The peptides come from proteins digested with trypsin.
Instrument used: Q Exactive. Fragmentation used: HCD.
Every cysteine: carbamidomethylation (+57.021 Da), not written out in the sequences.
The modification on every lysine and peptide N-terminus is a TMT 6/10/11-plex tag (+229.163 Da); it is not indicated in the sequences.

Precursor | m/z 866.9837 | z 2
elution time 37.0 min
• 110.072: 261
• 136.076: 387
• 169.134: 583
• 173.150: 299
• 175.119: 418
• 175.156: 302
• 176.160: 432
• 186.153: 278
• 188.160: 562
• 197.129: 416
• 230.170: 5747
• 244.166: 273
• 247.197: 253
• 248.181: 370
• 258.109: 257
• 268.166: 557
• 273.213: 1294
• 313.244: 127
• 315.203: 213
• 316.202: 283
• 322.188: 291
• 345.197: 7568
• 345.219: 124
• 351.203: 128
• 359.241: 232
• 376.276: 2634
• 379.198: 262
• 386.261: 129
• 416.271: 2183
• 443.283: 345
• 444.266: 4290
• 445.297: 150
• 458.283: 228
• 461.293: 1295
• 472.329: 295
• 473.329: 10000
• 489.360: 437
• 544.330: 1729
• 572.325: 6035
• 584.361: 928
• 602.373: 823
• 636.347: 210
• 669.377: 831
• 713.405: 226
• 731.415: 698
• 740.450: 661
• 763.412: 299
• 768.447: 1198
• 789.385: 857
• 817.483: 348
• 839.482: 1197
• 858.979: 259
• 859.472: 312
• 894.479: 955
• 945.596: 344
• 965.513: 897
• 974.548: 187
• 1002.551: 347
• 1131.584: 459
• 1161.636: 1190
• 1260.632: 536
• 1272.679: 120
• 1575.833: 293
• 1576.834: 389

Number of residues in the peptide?
Peptide length = 11 residues.

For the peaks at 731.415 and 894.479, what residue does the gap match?
A gap of 163.064 fits tyrosine (Y), residue mass 163.063.

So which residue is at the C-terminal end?
The residue is lysine (K).

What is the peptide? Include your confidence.
DVQPVAYEEPK (very strong, 99%)

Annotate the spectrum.
473.329 y2
345.197 b1
572.325 b3
230.170 whole tag
444.266 b2
376.276 y1
416.271 a2
544.330 a3
768.447 b5
839.482 b6
1161.636 y8
894.479 y5
584.361 y3-H2O
965.513 y6
669.377 b4
602.373 y3
731.415 y4
740.450 a5
169.134 int(PV-CO)
268.166 int(PVA)
1260.632 b9
1131.584 b8
197.129 int(PV)
136.076 imm(Y)
1002.551 b7
713.405 y4-H2O
636.347 y9-H2O²⁺
974.548 a7
1272.679 y9-NH3

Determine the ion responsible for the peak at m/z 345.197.
At m/z 345.197 the ion is b1, which denotes the first residue (D), charge 1+.